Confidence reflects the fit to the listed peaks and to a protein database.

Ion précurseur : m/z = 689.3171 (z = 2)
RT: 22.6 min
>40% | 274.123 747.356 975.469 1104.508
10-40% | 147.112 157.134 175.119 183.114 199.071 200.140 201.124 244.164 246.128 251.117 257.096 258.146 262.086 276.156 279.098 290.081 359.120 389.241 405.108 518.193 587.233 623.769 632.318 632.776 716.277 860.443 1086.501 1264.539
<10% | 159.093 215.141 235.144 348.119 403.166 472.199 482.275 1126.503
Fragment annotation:
147.112 → y(1)
276.156 → y(2)
389.241 → y(3)
747.356 → y(6)
860.443 → y(7)
975.469 → y(8)
1104.508 → y(9)
1264.539 → y(10)
632.776 → y(10)^2
274.123 → b(2)
403.166 → b(3)
518.193 → b(4)
258.146 → y(2)-H2O
1086.501 → y(9)-H2O
623.769 → y(10)-H2O^2
246.128 → a(2)
262.086 → int(C(cam)E-CO)
290.081 → int(C(cam)E)
359.120 → int(DNE)
405.108 → int(C(cam)ED)
Suggested sequence: LC(cam)EDIDNEIEK
Confidence: almost certain
Theoretical neutral mass: 1376.6130 Da
Mass error: +4.8 ppm
Explained intensity: 68%
Cleavages seen: 8 of 10
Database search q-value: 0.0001

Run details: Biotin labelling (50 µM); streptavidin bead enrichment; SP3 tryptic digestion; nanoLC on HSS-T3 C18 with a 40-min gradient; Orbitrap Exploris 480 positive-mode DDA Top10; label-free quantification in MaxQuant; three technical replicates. The sample: organism: Plasmodium falciparum; strain: NF54; extract: streptavidin pull-down of biotinylated proteins; method: nanoLC-MS/MS Orbitrap Exploris 480 DDA positive mode. Digestion was done with trypsin. Which fragmentation method? HCD.